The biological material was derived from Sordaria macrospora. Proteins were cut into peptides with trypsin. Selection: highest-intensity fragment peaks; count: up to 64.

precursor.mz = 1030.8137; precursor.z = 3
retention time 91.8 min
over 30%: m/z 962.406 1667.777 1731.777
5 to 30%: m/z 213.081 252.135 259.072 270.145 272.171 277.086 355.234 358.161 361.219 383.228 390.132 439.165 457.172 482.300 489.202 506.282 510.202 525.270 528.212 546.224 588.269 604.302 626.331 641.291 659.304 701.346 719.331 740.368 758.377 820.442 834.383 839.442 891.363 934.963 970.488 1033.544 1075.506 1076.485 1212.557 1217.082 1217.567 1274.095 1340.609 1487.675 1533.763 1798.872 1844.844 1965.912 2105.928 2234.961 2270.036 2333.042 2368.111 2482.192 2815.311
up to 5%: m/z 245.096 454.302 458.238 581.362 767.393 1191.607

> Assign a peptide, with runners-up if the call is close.
EM[Oxidation]PTAIVVEEMIPM[Oxidation]FQHLAGDDQDSVR (99%)

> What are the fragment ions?
361.219 y3; 604.302 y5; 719.331 y6; 891.363 y8; 962.406 y9; 1075.506 y10; 1212.557 y11; 1340.609 y12; 1487.675 y13; 1731.777 y15; 1844.844 y16; 2333.042 y20; 277.086 b2; 546.224 b5; 659.304 b6; 758.377 b7; 458.238 y4-H2O; 1667.777 y15-CH4SO; 2368.111 y21-CH4SO; 259.072 b2-H2O; 457.172 b4-H2O; 528.212 b5-H2O; 641.291 b6-H2O; 740.368 b7-H2O; 839.442 b8-H2O; 245.096 int M[Oxidation]P; 252.135 int PTA-H2O; 270.145 int PTA; 358.161 int VEE; 383.228 int PTAI; 390.132 int EEM; 489.202 int VEEM; 581.362 int PTAIVV

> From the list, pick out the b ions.
b2, b5, b6 and b7.

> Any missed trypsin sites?
No missed cleavages.